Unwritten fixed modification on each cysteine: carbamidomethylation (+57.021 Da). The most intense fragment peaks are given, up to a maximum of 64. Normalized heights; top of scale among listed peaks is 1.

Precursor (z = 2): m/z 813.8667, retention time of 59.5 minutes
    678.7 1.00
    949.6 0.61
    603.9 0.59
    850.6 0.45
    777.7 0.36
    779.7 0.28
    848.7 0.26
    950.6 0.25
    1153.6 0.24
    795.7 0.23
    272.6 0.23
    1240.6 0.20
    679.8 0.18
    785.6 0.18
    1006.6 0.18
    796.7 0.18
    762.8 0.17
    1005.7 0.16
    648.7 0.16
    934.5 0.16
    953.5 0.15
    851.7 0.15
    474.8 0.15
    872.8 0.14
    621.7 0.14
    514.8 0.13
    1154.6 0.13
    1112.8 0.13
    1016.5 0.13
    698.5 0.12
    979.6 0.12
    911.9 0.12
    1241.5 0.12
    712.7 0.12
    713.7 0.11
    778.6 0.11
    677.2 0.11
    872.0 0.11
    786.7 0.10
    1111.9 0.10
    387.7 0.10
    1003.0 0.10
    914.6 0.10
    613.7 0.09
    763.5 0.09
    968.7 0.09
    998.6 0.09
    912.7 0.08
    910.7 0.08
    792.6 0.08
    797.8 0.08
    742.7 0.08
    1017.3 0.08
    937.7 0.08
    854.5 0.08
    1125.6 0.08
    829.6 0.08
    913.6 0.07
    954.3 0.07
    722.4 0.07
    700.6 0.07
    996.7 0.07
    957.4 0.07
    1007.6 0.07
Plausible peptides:
- [-17.0265]-QYFPEMAVGFSDPR	0.99
Calculated mass: 1625.7184 Da
Bond coverage: 8 of 13
Protein: spermidine synthase (CHLRE_12g558450v5, A8JGX0)
Organism: Chlamydomonas reinhardtii
Order not fixed by the main ion series: Q1-Y2, F3-E5, F10-S11, P13-R14
Assignments: 272.6: y2, 387.7: y3, 621.7: y5, 648.7: b5, 677.2: y12^2, 678.7: y6, 679.8: y6 M+1, 777.7: y7, 778.6: y7 M+1, 779.7: b6, 848.7: y8, 850.6: b7, 851.7: b7 M+1, 949.6: b8, 950.6: b8 M+1, 979.6: y9, 1006.6: b9, 1007.6: b9 M+1, 1125.6: a10

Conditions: Origin (species): Chlamydomonas reinhardtii. Sample conditions: run type: fraction series; material: whole cells; fraction: 50. Protease: trypsin. Fragmentation by CID. Fragment tolerance: 0.5 m/z.